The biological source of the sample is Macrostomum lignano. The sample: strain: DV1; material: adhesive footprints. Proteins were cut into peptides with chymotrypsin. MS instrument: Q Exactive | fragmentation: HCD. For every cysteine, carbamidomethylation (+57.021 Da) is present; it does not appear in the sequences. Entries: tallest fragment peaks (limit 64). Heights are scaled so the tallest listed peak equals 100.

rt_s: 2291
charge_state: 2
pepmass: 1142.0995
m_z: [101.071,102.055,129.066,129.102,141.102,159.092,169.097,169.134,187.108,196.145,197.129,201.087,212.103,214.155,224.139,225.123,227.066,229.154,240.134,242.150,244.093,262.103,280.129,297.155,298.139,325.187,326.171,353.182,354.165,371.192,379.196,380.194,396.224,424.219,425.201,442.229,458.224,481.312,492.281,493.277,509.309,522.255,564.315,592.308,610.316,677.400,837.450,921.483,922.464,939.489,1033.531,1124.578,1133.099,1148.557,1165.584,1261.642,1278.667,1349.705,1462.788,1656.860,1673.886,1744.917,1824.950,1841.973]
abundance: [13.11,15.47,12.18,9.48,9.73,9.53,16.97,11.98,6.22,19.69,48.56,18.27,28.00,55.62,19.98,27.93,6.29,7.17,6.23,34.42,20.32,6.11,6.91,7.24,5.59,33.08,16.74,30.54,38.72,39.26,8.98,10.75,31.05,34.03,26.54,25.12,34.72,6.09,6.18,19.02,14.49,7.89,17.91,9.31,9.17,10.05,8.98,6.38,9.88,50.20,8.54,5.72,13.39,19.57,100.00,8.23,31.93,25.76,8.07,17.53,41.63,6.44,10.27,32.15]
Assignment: QIEAPAPNLALPEPRDIPVEN
Estimated confidence: firm, 99%
Lower-ranked matches: -
Mods: none; Monoisotopic mass: 2282.1907 Da; Explained intensity: 90%; Bond coverage: 12 of 20; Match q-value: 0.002; Source protein: SHSP domain-containing protein (BOX15_Mlig011207g2, A0A267EKQ7); Measured neutral mass: 2282.184 Da; Cleavage: one end was not made by the enzyme; Stretches of unproven order: Q1-I2, P7-N8, P12-E13, P14-I17, P18-V19, E20-N21
Annotation: a1 (101.071), imm E (102.055), internal AP-28 (141.102), internal AP (169.097), internal PV-28 (169.134), internal PV (197.129), internal EA (201.087), internal PN (212.103), a2 (214.155), b2-18 (224.139), b2-17 (225.123), internal APA (240.134), b2 (242.150), y2-18 (244.093), y2 (262.103), internal EAP-18 (280.129), internal EAP (298.139), internal PNL (325.187), internal DIP (326.171), b3-18 (353.182), b3-17 (354.165), b3 (371.192), internal PAPN (380.194), internal APNL (396.224), b4-18 (424.219), b4-17 (425.201), b4 (442.229), y4 (458.224), internal PAPNL (493.277), internal PNLAL (509.309), b5-17 (522.255), internal PAPNLA (564.315), b6-18 (592.308), b6 (610.316), y15(2+) (837.450), y17(2+) (921.483), y8-17 (922.464), y8 (939.489), parent-18(2+) (1133.099), y10-17 (1148.557), y10 (1165.584), y11-17 (1261.642), y11 (1278.667), y12 (1349.705), y13 (1462.788), y15-17 (1656.860), y15 (1673.886), y16 (1744.917), y17-17 (1824.950), y17 (1841.973)